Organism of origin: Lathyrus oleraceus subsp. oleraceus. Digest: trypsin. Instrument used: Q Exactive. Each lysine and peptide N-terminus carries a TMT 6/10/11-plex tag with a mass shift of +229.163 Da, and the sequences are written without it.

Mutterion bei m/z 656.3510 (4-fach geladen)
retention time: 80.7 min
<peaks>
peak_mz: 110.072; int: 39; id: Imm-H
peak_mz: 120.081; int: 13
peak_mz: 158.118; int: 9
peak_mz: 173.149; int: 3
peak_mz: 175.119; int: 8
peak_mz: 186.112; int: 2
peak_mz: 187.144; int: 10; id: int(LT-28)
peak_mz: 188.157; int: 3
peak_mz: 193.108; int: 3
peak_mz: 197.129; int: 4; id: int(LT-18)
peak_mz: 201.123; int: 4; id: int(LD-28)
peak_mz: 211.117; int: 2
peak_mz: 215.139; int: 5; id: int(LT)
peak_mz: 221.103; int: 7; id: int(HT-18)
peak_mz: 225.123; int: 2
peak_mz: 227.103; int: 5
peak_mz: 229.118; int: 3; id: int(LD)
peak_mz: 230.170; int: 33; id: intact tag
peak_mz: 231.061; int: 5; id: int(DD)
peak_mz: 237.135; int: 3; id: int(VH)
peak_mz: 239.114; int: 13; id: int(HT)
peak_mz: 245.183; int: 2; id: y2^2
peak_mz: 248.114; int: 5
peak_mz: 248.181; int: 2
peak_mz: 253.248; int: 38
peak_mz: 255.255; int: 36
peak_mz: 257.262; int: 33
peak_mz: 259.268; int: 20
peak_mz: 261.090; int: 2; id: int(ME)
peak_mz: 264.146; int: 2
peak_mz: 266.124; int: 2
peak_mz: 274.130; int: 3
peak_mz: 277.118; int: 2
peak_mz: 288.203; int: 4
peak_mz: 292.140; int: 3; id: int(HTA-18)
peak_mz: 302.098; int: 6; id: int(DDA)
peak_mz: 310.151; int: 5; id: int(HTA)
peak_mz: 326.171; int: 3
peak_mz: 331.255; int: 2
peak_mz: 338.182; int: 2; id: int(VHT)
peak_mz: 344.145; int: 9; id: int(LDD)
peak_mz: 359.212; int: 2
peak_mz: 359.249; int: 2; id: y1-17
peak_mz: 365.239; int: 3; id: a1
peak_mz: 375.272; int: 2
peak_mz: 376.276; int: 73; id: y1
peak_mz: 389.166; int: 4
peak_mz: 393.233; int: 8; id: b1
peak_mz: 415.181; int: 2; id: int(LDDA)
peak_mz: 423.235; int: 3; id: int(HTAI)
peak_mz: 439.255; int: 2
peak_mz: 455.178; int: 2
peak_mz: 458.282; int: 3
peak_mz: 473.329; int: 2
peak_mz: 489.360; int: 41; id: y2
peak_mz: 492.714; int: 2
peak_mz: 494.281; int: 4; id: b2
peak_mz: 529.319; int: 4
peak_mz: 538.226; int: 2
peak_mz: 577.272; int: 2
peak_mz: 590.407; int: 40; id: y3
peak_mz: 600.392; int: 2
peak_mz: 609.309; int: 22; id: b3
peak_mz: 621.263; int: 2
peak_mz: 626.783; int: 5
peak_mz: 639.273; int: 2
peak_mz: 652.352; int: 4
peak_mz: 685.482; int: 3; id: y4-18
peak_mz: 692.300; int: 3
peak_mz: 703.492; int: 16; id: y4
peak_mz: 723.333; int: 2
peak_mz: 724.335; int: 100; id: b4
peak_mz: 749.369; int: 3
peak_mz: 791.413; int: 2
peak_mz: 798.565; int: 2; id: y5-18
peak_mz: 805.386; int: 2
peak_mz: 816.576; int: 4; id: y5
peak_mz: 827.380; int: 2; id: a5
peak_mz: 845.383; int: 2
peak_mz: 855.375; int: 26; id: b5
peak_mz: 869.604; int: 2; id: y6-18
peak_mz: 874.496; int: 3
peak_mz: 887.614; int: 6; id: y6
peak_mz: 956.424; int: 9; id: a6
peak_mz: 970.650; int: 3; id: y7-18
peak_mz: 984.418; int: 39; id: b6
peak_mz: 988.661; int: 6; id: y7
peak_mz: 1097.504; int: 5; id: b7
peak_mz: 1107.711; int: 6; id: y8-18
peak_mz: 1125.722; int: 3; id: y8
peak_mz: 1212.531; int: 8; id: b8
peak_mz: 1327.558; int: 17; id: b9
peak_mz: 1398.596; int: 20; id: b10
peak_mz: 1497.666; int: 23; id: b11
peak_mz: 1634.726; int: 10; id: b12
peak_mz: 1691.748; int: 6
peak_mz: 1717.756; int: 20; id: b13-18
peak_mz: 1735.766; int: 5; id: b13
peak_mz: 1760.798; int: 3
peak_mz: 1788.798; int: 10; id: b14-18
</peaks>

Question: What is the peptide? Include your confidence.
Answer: YTDDMELDDAVHTAILTLK
Conf.: 99%

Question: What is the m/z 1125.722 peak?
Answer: The signal at m/z 1125.722 is annotated y8: the last 8 residues (HTAILTLK), charge 1+.

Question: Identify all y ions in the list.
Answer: y1, y2, y3, y4, y5, y6, y7 and y8.

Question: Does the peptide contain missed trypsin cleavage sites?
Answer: No missed sites.